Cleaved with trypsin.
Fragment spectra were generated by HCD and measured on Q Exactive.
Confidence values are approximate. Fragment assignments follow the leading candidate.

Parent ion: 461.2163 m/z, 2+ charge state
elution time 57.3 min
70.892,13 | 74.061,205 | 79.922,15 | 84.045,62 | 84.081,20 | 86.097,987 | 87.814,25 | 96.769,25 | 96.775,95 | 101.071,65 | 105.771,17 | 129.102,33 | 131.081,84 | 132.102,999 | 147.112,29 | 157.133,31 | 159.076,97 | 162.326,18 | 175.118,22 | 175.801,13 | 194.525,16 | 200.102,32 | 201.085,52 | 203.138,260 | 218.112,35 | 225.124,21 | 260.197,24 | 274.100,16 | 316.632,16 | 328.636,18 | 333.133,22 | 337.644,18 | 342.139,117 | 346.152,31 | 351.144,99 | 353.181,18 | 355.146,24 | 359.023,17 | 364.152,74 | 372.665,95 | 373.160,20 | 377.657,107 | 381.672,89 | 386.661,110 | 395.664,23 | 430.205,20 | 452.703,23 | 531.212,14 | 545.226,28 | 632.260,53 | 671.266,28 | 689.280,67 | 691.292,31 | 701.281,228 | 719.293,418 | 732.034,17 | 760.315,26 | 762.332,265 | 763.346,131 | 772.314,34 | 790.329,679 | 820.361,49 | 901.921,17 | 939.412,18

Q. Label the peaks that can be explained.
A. 132.102 is y1, 203.138 is y2, 763.346 is y7, 820.361 is y8, 159.076 is b2, 274.100 is b3, 430.205 is b4, 545.226 is b5, 632.260 is b6, 316.632 is b6++, 719.293 is b7, 790.329 is b8, 395.664 is b8++, 701.281 is b7-H2O, 351.144 is b7-H2O++, 772.314 is b8-H2O, 386.661 is b8-H2O++, 74.061 is a1, 131.081 is a2, 691.292 is a7, 762.332 is a8, 452.703 is p-NH3++, 86.097 is imm(L/I)

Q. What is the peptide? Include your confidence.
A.
* TGDRDSSAL | near certain

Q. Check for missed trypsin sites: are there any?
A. Yes, 1; the enzyme did not cut after R4.

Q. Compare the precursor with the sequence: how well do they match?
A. Expected m/z 461.2172; deviation -2.1 ppm.

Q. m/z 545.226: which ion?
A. Identity of m/z 545.226: b5 - the first 5 residues (TGDRD), charge 1+.

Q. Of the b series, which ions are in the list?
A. b2, b3, b4, b5, b6, b7 and b8.